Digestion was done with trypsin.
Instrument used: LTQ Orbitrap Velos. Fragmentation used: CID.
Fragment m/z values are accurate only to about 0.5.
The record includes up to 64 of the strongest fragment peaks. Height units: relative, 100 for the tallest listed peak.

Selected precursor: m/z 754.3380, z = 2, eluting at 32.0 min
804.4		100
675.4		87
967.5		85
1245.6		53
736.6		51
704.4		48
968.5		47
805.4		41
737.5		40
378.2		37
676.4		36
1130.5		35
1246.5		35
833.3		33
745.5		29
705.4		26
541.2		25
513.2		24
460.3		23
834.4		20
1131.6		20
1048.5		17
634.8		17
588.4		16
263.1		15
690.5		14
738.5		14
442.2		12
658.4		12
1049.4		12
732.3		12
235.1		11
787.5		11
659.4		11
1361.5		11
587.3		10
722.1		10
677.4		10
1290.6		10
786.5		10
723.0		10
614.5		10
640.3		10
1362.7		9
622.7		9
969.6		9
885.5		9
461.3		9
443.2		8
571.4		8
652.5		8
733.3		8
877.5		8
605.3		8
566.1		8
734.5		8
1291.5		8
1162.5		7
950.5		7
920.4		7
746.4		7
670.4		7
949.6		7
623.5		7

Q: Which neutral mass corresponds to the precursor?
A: With 1.00728 as the proton mass, (m/z − 1.00728) × 2 = 1506.661 Da.

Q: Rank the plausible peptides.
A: VYDYYESQNQAK, confident

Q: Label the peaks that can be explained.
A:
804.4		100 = y7
675.4		87 = y6
967.5		85 = y8
1245.6		53 = y10
736.6		51 = ?
704.4		48 = b5
968.5		47 = y8 M+1
805.4		41 = y7 M+1
737.5		40 = ?
378.2		37 = b3
676.4		36 = y6 M+1
1130.5		35 = y9
1246.5		35 = y10 M+1
833.3		33 = b6
745.5		29 = precursor-H2O 2+
705.4		26 = b5 M+1
541.2		25 = b4
513.2		24 = ?
460.3		23 = y4
834.4		20 = b6 M+1
1131.6		20 = y9 M+1
1048.5		17 = b8
634.8		17 = ?
588.4		16 = y5
263.1		15 = b2
690.5		14 = ?
738.5		14 = ?
442.2		12 = y4-H2O
658.4		12 = ?
1049.4		12 = b8 M+1
732.3		12 = ?
235.1		11 = a2
787.5		11 = ?
659.4		11 = ?
1361.5		11 = b11
587.3		10 = ?
722.1		10 = ?
677.4		10 = ?
1290.6		10 = b10
786.5		10 = ?
723.0		10 = ?
614.5		10 = ?
640.3		10 = ?
1362.7		9 = b11 M+1
622.7		9 = ?
969.6		9 = ?
885.5		9 = ?
461.3		9 = y4 M+1
443.2		8 = ?
571.4		8 = y5-NH3
652.5		8 = ?
733.3		8 = ?
877.5		8 = ?
605.3		8 = ?
566.1		8 = y9 2+
734.5		8 = ?
1291.5		8 = b10 M+1
1162.5		7 = b9
950.5		7 = y8-NH3
920.4		7 = b7
746.4		7 = ?
670.4		7 = ?
949.6		7 = y8-H2O
623.5		7 = ?

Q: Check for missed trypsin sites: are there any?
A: Zero.

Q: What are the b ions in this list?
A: b2, b3, b4, b5, b6, b7, b8, b9, b10 and b11.

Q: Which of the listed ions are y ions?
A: y4, y5, y6, y7, y8, y9 and y10.